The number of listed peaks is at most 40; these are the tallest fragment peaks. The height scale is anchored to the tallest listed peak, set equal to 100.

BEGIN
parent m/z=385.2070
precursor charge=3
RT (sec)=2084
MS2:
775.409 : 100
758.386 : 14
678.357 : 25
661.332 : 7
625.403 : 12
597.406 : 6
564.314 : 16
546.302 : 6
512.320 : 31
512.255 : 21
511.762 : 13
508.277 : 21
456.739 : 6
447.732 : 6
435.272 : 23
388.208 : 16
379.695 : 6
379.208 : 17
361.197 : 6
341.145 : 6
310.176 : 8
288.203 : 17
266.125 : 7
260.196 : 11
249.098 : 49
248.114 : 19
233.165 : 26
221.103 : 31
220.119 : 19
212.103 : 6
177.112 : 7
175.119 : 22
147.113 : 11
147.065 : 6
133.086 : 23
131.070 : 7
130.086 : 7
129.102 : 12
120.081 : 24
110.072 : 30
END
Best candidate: LQHPNEFIR
How sure: 0.99
Chemical formula: C52H80N16O14
Mass error: -4.2 ppm
Intensity explained: 56%
Bond coverage: 7 of 8
Source protein: Coatomer subunit beta (COPB1, P53618)
Order taken from the database: L1-Q2
Marked peaks: 110.072 imm(H), 120.081 imm(F), 175.119 y1, 212.103 int. PN, 266.125 int. QH, 288.203 y2, 341.145 int. PNE, 361.197 b3-18, 379.208 b3, 379.695 y6-17(2+), 388.208 y6(2+), 435.272 y3, 447.732 y7-18(2+), 456.739 y7(2+), 511.762 y8-18(2+), 512.255 y8-17(2+), 546.302 y4-18, 564.314 y4, 661.332 y5-17, 678.357 y5, 758.386 y6-17, 775.409 y6

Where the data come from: Material from Homo sapiens was analysed. Peptide fragmentation: HCD.